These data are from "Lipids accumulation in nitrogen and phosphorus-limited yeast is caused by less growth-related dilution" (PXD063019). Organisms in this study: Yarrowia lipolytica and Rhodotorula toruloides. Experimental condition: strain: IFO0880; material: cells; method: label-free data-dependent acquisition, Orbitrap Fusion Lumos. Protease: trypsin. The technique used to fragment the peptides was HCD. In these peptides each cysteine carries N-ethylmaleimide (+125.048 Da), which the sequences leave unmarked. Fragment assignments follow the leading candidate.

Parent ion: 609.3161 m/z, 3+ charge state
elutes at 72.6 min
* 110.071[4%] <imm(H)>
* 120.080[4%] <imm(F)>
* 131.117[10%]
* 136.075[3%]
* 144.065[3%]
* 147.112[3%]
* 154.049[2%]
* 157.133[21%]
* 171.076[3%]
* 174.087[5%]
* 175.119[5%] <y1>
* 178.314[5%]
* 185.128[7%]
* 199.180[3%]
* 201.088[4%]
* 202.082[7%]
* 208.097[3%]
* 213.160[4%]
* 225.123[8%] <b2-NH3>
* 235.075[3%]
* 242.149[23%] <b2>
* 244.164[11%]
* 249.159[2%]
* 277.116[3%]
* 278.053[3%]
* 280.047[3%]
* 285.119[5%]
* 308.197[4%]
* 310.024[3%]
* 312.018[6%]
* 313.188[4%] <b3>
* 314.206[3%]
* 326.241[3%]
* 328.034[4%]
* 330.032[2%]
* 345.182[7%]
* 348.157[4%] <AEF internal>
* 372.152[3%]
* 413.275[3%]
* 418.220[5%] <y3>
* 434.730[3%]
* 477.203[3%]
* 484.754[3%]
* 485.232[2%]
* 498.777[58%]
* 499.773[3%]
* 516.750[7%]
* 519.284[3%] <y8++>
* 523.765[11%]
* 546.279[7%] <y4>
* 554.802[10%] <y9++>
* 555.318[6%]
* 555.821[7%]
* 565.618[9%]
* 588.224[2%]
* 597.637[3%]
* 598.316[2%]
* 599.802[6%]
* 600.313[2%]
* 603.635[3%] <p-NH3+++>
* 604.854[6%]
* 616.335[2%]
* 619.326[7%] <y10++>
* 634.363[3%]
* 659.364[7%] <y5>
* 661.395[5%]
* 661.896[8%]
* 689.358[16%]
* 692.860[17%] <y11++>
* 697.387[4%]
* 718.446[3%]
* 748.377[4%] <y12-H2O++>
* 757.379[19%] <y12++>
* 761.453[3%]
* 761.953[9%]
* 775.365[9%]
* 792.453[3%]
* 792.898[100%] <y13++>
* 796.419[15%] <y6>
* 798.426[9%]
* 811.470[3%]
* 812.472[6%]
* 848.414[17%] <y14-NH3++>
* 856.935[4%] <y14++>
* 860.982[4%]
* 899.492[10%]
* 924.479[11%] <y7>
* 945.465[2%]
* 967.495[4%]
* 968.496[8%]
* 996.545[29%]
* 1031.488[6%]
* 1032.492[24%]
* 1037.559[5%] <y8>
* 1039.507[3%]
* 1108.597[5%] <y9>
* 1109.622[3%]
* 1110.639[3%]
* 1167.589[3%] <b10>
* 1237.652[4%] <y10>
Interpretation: LQAEFEALQHLQGWR, 0.99
Explained intensity: 39%
Backbone bonds with an ion: 13 of 14
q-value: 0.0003